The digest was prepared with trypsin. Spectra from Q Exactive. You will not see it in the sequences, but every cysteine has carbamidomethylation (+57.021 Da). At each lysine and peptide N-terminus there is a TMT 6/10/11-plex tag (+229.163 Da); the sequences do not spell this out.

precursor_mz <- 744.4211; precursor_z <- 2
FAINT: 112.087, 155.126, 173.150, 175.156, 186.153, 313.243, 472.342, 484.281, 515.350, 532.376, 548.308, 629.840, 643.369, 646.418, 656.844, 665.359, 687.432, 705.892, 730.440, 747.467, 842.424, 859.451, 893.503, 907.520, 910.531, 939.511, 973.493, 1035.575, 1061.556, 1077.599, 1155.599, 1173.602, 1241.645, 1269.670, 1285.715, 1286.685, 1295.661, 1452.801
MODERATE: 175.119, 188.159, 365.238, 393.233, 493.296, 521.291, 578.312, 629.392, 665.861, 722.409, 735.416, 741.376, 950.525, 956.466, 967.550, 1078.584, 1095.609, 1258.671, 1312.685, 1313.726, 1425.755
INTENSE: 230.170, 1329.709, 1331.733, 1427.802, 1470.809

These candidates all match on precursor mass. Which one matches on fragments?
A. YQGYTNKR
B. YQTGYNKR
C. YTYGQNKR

A fits best.

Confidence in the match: 0.99
Peaks accounted for:
112.087,immonium R-NH3
175.119,y1
230.170,cleaved tag
365.238,a1
393.233,b1
484.281,y6++
493.296,a2
515.350,y2-NH3
521.291,b2
532.376,y2
548.308,y7++
578.312,b3
629.392,y3-NH3
646.418,y3
730.440,y4-NH3
735.416,precursor-H2O++
741.376,b4
747.467,y4
842.424,b5
893.503,y5-NH3
910.531,y5
950.525,y6-NH3
956.466,b6
967.550,y6
1077.599,y7-H2O
1078.584,y7-NH3
1095.609,y7
1313.726,b7